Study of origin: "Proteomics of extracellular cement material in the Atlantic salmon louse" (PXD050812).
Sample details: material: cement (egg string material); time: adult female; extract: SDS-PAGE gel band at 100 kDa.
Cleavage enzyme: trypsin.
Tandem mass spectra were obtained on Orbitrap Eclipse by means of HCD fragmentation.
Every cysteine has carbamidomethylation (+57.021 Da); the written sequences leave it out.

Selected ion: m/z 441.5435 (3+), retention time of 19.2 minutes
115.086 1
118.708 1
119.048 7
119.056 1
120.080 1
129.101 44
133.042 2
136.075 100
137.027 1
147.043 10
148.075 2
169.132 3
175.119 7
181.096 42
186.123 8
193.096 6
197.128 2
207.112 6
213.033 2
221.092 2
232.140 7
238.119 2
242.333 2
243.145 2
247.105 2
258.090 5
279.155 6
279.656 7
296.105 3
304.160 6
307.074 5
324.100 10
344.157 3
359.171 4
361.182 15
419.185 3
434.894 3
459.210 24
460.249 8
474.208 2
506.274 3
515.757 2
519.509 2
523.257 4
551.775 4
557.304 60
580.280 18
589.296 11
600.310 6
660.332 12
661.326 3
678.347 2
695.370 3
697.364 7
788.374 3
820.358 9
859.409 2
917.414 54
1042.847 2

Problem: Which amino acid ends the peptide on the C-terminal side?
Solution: Glutamate, written E.

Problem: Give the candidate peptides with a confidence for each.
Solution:
1) YGGKPCAGLDRE, 99%

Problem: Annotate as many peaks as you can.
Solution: immonium C(cam) (133.042) | immonium Y (136.075) | internal-GK (186.123) | a2 (193.096) | b2 (221.092) | internal-GGK (243.145) | internal-PC (258.090) | y2 (304.160) | y3 (419.185) | y8(2+) (459.210) | y9(2+) (523.257) | y10(2+) (551.775) | y11(2+) (580.280) | y5 (589.296) | y6 (660.332) | y7 (820.358) | y8 (917.414)

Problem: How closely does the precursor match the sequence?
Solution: Calculated m/z 441.5434 implies an error of +0.1 ppm.

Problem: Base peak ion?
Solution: It is immonium Y at m/z 136.075: the immonium ion of tyrosine.